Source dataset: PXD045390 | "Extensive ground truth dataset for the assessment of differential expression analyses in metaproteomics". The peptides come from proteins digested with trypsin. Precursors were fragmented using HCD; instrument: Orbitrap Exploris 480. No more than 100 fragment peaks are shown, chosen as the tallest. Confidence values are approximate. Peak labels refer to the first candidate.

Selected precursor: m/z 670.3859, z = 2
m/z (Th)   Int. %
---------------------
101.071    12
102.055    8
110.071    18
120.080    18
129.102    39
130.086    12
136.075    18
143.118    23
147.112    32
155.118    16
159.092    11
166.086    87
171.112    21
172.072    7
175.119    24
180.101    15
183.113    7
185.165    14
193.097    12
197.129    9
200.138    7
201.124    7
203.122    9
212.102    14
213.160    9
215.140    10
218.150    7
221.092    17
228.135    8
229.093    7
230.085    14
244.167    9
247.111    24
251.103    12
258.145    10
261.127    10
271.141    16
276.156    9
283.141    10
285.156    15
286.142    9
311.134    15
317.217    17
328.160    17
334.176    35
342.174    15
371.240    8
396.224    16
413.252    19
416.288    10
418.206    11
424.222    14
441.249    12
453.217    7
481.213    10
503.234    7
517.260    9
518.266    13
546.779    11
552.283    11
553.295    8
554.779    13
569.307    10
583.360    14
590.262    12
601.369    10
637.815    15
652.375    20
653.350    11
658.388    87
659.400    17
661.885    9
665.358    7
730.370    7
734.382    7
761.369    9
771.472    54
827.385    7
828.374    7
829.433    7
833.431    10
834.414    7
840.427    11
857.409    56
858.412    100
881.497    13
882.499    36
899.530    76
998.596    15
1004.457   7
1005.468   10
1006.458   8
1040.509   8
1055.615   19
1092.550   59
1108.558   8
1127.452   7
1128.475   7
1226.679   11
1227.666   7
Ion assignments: y1 +K (147.112); y3 +GI (317.217); y4 +V (416.288); y6 +GQ (601.369); y7 +G (658.388); y8 +I (771.472); y9 +Q (899.530); y10 +V (998.596); y11 +G (1055.615); y13 +GN (1226.679); b2 +IG (171.112); b3 +N (285.156); b4 +G (342.174); b5 +V (441.249); b6 +Q (569.307); y1-H2O (129.102); y1-NH3 (130.086); y9-NH3 (882.499); b5-NH3 (424.222); b6-NH3 (552.283); b7-NH3 (665.358); a2 (143.118); a5 (413.252); parent-NH3²⁺ (661.885); int(IGG) (228.135); int(GNG) (229.093); int(NGV) (271.141); int(GNGV) (328.160); immonium Q (101.071)
Likeliest peptide: IGNGVQIGGQVGIK - high
Modified residues: none | Elemental formula: C58H102N18O18 | Monoisotopic mass: 1338.7619 Da | Intensity explained: 37% | Cleavages seen: 11 of 13 | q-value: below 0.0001